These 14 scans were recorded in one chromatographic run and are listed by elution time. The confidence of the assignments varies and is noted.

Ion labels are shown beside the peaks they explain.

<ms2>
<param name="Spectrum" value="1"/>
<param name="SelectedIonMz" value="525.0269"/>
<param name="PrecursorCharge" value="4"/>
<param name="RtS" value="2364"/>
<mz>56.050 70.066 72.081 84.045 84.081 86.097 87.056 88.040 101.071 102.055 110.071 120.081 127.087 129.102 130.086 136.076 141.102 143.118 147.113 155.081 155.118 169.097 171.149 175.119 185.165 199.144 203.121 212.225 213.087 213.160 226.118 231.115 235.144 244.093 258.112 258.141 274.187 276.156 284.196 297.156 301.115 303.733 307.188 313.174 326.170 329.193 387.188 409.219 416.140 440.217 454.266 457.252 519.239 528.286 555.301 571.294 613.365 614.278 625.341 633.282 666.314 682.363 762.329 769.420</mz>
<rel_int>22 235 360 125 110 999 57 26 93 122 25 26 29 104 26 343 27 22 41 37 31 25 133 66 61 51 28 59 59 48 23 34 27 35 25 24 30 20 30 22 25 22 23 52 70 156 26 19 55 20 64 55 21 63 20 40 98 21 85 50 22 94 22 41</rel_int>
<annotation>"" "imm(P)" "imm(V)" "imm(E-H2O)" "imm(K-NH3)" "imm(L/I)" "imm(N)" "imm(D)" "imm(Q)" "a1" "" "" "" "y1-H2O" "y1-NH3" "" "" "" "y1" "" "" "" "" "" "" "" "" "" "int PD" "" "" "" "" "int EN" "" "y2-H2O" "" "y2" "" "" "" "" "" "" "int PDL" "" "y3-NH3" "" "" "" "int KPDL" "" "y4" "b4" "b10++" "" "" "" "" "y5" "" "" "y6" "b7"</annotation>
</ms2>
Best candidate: ERIEAAVKPDLLENDQEK
Estimated confidence: 90%
Close rivals: nothing close
Bond coverage: 8 of 17 | Protein's organism: Fructobacillus tropaeoli | Precursor neutral mass: 2096.078 Da | Stretches of unproven order: E1-E4, A5-V7, K8-D10, D15-Q16

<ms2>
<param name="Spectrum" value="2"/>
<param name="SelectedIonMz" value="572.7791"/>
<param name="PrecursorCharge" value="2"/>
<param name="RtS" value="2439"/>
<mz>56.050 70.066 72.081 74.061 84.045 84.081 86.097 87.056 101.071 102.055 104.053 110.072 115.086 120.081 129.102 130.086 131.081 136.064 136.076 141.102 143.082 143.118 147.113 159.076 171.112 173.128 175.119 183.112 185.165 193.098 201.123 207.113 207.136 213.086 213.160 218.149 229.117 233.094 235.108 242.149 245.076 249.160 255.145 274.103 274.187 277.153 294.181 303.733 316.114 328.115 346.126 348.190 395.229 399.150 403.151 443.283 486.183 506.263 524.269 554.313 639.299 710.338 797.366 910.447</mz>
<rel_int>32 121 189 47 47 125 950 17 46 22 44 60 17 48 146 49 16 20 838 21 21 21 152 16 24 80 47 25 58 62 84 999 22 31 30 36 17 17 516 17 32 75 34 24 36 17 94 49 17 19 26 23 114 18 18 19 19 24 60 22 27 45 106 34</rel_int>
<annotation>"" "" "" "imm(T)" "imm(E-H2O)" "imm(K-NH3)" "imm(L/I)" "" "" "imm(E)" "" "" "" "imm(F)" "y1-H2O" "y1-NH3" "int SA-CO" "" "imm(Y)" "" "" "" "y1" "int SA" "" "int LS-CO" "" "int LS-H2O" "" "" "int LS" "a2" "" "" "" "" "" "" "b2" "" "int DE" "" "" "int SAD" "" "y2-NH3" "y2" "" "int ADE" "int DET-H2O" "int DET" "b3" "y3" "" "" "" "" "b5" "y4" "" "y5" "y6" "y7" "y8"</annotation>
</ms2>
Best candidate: AYLSADETFK
Estimated confidence: 99%
Close rivals: nothing close
Bond coverage: 8 of 9 | Precursor neutral mass: 1143.544 Da | Stretches of unproven order: A1-Y2

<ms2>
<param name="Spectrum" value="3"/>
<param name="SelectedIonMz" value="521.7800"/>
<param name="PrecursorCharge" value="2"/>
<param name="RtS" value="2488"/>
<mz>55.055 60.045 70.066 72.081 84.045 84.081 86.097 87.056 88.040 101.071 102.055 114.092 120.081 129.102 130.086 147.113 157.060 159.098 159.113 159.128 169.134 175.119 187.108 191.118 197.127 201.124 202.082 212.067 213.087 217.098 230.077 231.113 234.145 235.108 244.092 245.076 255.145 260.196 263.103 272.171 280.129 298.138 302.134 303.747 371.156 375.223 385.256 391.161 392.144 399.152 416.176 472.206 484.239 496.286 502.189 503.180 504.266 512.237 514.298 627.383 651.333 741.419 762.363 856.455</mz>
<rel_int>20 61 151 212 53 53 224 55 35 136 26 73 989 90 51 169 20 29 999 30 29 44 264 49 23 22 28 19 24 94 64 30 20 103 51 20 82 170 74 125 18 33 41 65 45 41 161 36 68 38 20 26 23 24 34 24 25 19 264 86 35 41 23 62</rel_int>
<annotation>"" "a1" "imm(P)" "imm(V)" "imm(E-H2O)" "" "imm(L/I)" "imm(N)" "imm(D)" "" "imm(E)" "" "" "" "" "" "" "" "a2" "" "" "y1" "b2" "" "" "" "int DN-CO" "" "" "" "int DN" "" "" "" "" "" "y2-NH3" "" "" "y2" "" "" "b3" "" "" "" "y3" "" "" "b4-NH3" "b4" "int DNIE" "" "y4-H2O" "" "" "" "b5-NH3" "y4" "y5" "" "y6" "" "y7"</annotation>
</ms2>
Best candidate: SVDNIELPR
Estimated confidence: 99%
Close rivals: nothing close
Bond coverage: 7 of 8 | Protein's organism: Fructobacillus tropaeoli | Precursor neutral mass: 1041.545 Da | Stretches of unproven order: S1-V2

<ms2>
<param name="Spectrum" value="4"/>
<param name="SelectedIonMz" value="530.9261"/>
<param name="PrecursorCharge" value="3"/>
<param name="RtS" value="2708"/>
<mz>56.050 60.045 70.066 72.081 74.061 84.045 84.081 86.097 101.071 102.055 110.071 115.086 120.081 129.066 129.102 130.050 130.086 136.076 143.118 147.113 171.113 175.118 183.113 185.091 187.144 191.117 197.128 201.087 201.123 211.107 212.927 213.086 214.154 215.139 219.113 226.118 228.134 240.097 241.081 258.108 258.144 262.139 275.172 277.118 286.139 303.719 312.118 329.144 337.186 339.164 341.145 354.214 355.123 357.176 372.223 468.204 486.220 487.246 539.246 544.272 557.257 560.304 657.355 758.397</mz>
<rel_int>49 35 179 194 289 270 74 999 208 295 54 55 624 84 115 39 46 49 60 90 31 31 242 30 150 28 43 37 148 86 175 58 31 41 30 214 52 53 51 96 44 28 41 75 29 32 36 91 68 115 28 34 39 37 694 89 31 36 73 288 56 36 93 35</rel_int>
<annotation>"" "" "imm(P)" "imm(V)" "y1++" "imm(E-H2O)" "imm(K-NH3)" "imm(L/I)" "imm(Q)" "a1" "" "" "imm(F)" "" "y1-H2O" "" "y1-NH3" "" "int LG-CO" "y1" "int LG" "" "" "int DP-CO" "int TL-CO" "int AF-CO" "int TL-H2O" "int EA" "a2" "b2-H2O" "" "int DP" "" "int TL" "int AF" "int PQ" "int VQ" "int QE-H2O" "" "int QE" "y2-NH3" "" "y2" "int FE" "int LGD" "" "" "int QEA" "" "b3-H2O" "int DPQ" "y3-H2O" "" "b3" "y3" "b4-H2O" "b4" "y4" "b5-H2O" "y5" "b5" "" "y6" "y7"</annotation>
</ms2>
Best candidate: EVQEAFETLGDPQK
Estimated confidence: 98%
Close rivals: nothing close
Bond coverage: 10 of 13 | Precursor neutral mass: 1589.756 Da | Stretches of unproven order: E1-Q3, F6-E7

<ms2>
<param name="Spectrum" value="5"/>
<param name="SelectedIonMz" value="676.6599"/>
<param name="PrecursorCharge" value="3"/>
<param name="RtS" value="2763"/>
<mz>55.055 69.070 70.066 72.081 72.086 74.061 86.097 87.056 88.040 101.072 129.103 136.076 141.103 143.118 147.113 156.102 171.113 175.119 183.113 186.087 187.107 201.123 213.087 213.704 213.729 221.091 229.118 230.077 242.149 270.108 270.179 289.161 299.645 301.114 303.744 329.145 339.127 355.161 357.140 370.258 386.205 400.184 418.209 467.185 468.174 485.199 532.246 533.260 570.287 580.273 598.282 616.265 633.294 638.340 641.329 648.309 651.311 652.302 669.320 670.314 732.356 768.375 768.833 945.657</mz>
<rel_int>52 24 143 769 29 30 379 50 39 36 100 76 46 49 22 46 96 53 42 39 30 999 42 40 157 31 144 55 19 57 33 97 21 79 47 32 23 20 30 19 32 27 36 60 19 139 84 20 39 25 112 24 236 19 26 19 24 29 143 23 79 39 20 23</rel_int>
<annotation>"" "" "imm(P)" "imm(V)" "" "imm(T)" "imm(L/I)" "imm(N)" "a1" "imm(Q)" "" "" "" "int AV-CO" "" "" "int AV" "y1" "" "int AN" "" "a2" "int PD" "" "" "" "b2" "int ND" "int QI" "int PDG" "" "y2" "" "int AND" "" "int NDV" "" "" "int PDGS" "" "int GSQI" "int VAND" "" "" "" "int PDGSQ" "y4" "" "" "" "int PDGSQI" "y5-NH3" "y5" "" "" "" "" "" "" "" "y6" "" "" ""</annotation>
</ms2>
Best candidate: DIPDGSQIAVANDVTNENR
Estimated confidence: 90%
Close rivals: nothing close
Bond coverage: 6 of 18 | Protein's organism: Fructobacillus tropaeoli | Precursor neutral mass: 2026.958 Da | Stretches of unproven order: D1-I2, P3-D13, N16-E17

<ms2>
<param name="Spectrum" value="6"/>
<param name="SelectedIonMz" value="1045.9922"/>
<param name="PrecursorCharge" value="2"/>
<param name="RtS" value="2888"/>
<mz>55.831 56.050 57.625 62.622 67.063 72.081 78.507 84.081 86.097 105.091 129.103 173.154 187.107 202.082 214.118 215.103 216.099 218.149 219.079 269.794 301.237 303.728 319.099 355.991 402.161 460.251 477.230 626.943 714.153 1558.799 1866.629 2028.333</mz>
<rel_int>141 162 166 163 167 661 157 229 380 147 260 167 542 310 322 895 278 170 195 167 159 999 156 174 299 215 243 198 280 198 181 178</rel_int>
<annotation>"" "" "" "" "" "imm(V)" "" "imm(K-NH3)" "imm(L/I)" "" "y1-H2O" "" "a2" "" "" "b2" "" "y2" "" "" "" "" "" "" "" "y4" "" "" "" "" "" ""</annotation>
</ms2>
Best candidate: DVVNSAM(ox)ASATYLEYNQAK
Estimated confidence: 60%
Close rivals: another sequence or form 40%
Precursor neutral mass: 2089.970 Da

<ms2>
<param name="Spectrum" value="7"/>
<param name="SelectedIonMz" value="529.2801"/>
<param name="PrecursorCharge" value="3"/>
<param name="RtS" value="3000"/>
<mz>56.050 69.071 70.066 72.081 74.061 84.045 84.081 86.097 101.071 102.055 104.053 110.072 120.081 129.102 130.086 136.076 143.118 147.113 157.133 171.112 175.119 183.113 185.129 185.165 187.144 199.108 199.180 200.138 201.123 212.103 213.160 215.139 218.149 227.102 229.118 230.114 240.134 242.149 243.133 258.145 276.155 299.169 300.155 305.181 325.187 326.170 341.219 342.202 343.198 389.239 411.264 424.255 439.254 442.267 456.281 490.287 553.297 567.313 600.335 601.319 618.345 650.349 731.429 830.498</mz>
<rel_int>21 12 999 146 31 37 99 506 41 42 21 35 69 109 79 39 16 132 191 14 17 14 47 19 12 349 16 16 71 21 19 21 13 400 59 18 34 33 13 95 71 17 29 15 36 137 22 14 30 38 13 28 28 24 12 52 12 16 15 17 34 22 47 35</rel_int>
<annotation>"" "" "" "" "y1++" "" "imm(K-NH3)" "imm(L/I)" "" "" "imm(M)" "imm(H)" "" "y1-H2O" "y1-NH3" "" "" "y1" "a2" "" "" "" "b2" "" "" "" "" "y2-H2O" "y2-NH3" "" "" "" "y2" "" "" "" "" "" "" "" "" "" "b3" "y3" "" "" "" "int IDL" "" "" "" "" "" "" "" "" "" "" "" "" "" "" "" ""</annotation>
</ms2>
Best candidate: AIDLIDM(ox)TAAHLSAK
Estimated confidence: 90%
Close rivals: nothing close
Bond coverage: 5 of 14 | Protein's organism: Fructobacillus tropaeoli | Precursor neutral mass: 1584.818 Da | Stretches of unproven order: A1-I2, L4-L12

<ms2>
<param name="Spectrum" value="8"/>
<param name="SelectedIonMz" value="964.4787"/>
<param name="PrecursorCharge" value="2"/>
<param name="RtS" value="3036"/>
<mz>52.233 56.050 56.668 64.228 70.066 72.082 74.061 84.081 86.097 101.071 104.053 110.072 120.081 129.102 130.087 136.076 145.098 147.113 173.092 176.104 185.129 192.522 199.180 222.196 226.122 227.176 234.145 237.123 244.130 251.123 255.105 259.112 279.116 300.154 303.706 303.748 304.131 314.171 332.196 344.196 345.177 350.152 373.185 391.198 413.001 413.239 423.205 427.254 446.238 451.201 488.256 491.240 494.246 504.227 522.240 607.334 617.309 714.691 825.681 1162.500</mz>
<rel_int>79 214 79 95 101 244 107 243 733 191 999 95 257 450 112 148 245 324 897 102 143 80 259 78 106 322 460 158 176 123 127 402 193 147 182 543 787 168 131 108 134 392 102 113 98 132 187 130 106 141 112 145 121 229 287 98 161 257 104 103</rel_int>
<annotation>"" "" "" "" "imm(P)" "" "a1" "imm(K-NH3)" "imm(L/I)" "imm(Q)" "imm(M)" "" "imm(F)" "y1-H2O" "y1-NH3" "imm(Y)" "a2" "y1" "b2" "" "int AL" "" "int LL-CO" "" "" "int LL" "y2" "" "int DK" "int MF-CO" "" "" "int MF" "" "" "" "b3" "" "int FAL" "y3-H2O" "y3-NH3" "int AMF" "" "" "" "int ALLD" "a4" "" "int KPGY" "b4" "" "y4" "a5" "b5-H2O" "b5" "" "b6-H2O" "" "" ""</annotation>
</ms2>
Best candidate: TAMFALLDKPGYEEQSK
Estimated confidence: 90%
Close rivals: nothing close
Bond coverage: 7 of 16 | Protein's organism: Fructobacillus tropaeoli | Precursor neutral mass: 1926.943 Da | Stretches of unproven order: T1-A2, L6-E13, E14-Q15

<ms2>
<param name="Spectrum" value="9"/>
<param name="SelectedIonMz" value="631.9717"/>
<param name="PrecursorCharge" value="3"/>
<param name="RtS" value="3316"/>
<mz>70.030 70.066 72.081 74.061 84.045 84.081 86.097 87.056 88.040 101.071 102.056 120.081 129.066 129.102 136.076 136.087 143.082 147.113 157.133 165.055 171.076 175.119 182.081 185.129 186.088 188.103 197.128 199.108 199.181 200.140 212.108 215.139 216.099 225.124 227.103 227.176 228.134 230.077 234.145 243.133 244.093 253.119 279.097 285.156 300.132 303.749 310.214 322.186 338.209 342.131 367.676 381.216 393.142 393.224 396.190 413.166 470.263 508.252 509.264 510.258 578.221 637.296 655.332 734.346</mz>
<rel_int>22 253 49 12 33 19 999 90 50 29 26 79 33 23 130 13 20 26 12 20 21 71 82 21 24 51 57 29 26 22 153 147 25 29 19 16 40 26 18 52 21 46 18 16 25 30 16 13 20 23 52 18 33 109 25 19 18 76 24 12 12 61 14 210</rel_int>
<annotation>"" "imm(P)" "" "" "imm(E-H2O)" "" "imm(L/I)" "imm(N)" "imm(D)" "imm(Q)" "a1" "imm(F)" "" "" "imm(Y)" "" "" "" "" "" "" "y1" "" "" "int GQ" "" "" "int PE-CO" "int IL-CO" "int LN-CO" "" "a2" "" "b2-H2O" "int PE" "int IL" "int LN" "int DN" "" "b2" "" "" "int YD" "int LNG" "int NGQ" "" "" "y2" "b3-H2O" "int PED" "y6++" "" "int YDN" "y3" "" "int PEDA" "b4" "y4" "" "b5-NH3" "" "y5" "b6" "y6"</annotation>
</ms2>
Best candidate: EILNGQYDNLPEDAFR
Estimated confidence: 99%
Close rivals: nothing close
Bond coverage: 9 of 15 | Protein's organism: Fructobacillus tropaeoli | Precursor neutral mass: 1892.893 Da | Stretches of unproven order: E1-I2, L3-N4, G5-Q6, Y7-L10

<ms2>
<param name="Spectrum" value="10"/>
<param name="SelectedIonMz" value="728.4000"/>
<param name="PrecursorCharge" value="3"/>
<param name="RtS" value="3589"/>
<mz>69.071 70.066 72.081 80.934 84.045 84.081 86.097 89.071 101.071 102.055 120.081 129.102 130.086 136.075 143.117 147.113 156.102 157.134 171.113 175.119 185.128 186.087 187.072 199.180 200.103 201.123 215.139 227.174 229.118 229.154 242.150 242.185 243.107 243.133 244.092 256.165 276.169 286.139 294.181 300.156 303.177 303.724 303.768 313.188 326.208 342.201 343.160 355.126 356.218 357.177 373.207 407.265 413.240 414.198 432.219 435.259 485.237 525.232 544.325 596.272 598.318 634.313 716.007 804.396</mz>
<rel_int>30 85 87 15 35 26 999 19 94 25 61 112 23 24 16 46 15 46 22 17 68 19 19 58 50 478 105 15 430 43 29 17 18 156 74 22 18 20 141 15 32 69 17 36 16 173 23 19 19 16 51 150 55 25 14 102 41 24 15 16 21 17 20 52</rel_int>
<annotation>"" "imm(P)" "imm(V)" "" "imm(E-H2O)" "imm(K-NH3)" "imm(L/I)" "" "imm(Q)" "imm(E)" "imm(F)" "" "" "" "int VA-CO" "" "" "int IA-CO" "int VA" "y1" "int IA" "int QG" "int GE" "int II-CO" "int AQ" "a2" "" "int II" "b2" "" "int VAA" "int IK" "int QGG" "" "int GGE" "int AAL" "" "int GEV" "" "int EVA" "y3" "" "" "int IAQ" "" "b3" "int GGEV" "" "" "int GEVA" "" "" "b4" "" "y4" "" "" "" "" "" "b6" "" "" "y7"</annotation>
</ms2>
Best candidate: DIIAQGGEVAALIKPQFEAGR
Estimated confidence: 90%
Close rivals: nothing close
Bond coverage: 8 of 20 | Protein's organism: Fructobacillus tropaeoli | Precursor neutral mass: 2182.178 Da | Stretches of unproven order: D1-I2, Q5-G6, G7-K14, P15-F17, A19-G20

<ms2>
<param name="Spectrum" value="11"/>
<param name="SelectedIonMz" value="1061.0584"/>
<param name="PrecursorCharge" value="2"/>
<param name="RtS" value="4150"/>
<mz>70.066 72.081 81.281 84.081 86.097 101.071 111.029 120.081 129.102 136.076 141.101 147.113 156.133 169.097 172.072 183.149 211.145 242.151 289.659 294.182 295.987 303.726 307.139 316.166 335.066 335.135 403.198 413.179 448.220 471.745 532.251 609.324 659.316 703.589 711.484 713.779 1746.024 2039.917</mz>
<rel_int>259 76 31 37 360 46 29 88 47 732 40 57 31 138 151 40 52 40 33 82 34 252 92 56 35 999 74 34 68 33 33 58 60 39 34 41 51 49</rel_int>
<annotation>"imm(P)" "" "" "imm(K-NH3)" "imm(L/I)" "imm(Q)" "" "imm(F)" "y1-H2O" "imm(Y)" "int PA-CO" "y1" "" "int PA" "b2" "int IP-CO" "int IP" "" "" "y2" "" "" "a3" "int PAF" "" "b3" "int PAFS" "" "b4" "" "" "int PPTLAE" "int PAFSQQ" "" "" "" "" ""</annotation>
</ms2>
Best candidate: NGYIPAFSQQPPTLAEIFK
Estimated confidence: 90%
Close rivals: nothing close
Bond coverage: 5 of 18 | Precursor neutral mass: 2120.102 Da | Stretches of unproven order: N1-G2, P5-I17

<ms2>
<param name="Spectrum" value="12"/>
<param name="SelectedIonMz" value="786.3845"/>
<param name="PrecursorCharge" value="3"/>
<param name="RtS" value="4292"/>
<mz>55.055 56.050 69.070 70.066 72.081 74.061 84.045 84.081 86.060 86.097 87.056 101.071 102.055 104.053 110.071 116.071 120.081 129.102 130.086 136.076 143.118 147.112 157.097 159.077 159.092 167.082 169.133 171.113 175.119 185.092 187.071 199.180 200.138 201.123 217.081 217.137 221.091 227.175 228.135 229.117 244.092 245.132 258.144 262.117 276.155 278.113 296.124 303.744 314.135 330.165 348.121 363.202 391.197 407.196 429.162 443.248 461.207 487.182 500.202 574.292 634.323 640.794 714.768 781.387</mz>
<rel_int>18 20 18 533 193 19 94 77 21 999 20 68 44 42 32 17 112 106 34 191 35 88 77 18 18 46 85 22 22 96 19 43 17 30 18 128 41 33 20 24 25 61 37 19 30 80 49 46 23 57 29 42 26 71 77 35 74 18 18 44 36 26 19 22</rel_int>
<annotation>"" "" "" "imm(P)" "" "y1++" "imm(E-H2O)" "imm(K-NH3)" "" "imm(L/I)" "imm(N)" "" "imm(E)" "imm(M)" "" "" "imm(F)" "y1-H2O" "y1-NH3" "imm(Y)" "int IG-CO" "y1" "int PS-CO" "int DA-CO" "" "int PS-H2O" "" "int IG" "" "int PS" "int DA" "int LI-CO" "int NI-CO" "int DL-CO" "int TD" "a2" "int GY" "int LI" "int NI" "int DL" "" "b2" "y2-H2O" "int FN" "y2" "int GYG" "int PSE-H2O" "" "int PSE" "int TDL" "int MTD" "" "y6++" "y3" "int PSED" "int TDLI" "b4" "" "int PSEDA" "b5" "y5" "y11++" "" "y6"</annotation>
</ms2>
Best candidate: IMTDLIGYGLPSEDAFNIMEK
Estimated confidence: 90%
Close rivals: nothing close
Bond coverage: 9 of 20 | Protein's organism: Fructobacillus tropaeoli | Precursor neutral mass: 2356.132 Da | Stretches of unproven order: I1-M2, T3-D4, I6-L10, P11-A15, N17-I18

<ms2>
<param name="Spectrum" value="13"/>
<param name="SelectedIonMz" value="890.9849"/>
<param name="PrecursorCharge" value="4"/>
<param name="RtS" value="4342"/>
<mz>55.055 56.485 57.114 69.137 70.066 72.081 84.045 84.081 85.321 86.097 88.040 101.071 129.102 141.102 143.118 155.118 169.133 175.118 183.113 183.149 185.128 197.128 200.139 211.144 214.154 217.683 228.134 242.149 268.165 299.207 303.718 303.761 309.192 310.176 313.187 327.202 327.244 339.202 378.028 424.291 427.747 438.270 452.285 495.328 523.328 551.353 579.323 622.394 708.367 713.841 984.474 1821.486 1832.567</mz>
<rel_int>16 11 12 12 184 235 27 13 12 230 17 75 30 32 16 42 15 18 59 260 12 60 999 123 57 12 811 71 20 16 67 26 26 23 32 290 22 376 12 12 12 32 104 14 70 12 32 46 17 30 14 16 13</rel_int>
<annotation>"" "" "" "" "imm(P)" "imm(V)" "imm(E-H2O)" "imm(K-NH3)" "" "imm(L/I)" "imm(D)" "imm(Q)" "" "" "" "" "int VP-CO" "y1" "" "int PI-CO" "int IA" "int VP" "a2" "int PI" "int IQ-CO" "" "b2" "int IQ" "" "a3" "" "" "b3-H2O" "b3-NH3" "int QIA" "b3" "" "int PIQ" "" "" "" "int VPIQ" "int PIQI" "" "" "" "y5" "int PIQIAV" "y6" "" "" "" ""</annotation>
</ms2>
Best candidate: NIVPIQIAVESVVSRPQFVSFDADKLEGTFVR
Estimated confidence: 60%
Close rivals: another sequence or form 40%
Precursor neutral mass: 3559.910 Da

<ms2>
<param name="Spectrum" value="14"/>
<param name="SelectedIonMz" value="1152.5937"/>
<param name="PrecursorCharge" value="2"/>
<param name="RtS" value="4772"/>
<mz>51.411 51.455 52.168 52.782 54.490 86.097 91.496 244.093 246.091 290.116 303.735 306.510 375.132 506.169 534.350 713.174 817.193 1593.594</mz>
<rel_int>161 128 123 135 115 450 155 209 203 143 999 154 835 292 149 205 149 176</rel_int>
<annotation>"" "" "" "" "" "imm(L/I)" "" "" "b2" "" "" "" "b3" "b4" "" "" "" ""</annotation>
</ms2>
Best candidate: MNEMLQNFILPGLEDLAVTR
Estimated confidence: 60%
Close rivals: another sequence or form 40%
Precursor neutral mass: 2303.173 Da

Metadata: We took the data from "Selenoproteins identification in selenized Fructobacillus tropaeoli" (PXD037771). The analysed material came from Fructobacillus tropaeoli. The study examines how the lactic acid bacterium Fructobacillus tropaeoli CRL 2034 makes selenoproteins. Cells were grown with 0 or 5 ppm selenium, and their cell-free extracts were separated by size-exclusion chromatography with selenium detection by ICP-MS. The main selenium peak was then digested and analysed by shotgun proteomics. Experimental condition: strain: CRL 2034; material: cell-free extract; medium: MRSf; time: 24 h growth; extract: size-exclusion chromatography selenium peak fraction, trypsin digest. The protein sample was treated with trypsin for digestion. The instrument in this experiment was Q Exactive HF; ions were fragmented by HCD.